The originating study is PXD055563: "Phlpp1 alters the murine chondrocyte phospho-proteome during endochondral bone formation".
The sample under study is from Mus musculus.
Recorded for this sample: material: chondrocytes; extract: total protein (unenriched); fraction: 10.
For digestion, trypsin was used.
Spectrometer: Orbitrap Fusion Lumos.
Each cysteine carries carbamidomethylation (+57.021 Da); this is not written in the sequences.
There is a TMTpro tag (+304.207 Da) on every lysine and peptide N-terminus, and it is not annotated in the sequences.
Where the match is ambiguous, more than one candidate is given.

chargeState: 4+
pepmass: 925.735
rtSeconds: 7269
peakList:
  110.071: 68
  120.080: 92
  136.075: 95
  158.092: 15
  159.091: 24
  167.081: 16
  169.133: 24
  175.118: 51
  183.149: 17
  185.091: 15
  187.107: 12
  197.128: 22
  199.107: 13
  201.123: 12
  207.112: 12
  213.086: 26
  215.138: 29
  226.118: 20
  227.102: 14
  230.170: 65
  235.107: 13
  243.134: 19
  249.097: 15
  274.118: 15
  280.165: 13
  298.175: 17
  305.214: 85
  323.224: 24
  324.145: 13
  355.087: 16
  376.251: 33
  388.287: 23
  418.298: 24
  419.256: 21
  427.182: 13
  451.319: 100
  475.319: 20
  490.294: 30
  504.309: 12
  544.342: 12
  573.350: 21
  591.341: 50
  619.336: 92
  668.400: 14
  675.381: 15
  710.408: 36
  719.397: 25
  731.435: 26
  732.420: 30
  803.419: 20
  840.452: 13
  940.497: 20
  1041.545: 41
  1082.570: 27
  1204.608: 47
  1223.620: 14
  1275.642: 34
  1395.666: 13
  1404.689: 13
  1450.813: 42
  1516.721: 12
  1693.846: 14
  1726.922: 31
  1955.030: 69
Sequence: NAEIGNKDFELDVLEEAYTTEHWLVR (firm, 99%)
Mods: only the fixed ones; Theoretical neutral mass: 3698.9077 Da; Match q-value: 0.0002; Organism: Mus musculus; Measured neutral mass: 3698.911 Da; Stretches of unproven order: G5-K7, F9-E10, L11-D12, V13-E15, T20-E21, W23-V25
Peaks accounted for:
175.118,y1 +R
573.350,y4 +WLV
710.408,y5 +H
940.497,y7 +TE
1041.545,y8 +T
1204.608,y9 +Y
1275.642,y10 +A
1404.689,y11 +E
419.256,b1 +N
490.294,b2 +A
619.336,b3 +E
732.420,b4 +I
668.400,b7²⁺ +GNK
1450.813,b8 +D
1726.922,b10 +FE
1955.030,b12 +LD
158.092,y1-NH3
591.341,a3
207.112,int. AY-CO
215.138,int. EI-CO
235.107,int. AY
243.134,int. EI
324.145,int. HW
719.397,int. GNKD
110.071,Imm-H
120.080,Imm-F
136.075,Imm-Y
159.091,Imm-W
305.214,cleaved tag